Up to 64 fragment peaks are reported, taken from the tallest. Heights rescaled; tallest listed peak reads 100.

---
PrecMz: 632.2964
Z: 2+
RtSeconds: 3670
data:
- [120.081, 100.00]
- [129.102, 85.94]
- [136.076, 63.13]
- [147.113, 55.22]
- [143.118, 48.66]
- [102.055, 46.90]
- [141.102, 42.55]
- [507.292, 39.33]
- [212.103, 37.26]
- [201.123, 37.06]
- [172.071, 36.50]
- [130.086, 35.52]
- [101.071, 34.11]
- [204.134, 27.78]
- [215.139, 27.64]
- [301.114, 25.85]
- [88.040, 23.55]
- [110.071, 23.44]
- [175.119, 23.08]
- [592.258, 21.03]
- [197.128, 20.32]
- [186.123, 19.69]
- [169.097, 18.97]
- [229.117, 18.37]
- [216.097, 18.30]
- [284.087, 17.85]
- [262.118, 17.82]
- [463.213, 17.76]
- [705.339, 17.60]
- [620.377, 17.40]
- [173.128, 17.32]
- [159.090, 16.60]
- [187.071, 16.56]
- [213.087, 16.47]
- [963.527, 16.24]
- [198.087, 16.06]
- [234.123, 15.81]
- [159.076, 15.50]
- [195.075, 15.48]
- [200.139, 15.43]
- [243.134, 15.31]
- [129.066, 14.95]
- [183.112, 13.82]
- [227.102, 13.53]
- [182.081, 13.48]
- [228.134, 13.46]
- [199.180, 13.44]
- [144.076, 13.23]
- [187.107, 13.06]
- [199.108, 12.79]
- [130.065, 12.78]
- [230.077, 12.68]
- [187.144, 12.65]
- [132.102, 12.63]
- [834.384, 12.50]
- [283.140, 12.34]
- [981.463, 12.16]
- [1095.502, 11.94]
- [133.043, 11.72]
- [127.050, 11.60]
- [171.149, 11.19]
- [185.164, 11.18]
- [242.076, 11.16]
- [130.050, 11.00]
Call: APNFEIEGSDGK [almost certain, 99%]
Molecular formula: C54H82N14O21; Theoretical neutral mass: 1262.5779 Da; Error: +0.3 ppm; Bond coverage: 8 of 11; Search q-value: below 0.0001; Protein match: AHNAK nucleoprotein (ahnak, F1QZ50); Position in protein: 994-1005; Observed mass: 1262.578 Da; Order not fixed by the main ion series: A1-P2, G8-D10
Assignments:
ion	m/z
immonium D	88.040
immonium E	102.055
immonium F	120.081
y1-H2O	129.102
y1-NH3	130.086
a2	141.102
y1	147.113
b2	169.097
y2-H2O	186.123
y2-NH3	187.107
y2	204.134
b3	283.140
y5	463.213
y6	592.258
y7	705.339
y8	834.384
y10	1095.502

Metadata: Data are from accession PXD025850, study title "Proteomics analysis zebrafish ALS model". Material from Danio rerio was analysed. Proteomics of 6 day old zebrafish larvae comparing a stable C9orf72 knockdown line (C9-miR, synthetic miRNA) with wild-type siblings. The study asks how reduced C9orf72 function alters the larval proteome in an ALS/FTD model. Sample details: material: whole larvae; time: 6 days post fertilization. The protease used was trypsin. The mass spectrometer used for acquisition was Q Exactive.